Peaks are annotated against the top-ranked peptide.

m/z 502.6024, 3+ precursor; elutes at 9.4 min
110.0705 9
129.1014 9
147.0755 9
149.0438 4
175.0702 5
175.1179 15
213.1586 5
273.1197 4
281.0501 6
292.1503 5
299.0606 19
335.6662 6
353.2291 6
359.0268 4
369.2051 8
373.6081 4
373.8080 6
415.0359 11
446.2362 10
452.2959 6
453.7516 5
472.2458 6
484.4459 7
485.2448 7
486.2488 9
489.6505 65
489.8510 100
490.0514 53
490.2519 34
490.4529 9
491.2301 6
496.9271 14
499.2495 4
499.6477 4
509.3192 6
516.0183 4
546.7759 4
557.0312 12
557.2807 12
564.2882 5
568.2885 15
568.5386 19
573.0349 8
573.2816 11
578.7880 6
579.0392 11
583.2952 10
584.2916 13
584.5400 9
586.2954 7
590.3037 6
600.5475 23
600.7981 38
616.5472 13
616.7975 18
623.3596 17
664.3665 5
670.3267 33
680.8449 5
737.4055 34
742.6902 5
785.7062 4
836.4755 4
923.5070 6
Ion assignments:
110.0705  immonium H
129.1014  y(1)-H2O
292.1503  y(5)^2
335.6662  y(6)^2
353.2291  b(3)
369.2051  b(7)^2
446.2362  y(4)
452.2959  b(4)
496.9271  precursor-NH3^3
499.2495  y(9)^2
509.3192  b(5)
568.2885  y(11)-H2O^2
583.2952  y(5)
623.3596  b(6)
670.3267  y(6)
737.4055  b(7)
836.4755  b(8)
923.5070  b(9)
Peptide call: RPVVGNNVSHANNK
Est. probability: 0.99
Elemental formula: C62H104N24O20; Error: -0.3 ppm; Intensity explained: 24%; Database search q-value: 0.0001; Order not shown by the fragments: R1-V3, A11-K14

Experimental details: The digesting enzyme was trypsin. Measured on LTQ Orbitrap (HCD).